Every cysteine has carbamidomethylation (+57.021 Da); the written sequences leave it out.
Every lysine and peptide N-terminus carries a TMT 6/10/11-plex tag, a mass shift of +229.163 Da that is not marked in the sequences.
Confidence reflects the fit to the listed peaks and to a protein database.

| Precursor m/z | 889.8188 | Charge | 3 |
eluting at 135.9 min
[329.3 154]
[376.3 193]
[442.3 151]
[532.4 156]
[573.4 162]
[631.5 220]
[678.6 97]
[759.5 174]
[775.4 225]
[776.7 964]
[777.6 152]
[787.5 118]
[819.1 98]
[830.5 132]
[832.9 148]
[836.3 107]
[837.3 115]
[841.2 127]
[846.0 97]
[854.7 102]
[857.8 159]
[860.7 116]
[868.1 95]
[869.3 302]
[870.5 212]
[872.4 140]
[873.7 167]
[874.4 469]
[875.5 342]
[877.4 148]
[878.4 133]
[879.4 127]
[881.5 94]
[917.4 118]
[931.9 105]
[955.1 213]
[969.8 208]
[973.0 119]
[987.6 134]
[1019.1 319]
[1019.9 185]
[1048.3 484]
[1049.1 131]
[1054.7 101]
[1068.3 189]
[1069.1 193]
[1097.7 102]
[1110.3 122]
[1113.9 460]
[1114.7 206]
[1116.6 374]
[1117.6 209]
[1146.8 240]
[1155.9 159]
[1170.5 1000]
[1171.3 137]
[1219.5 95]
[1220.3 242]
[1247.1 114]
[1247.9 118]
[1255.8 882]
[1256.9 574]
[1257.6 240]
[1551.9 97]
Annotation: -
Sequence: unassigned

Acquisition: Species: Homo sapiens. The peptides come from proteins digested with trypsin. Recorded with CID fragmentation (instrument: Orbitrap Fusion Lumos). Fragment tolerance: 0.5 m/z.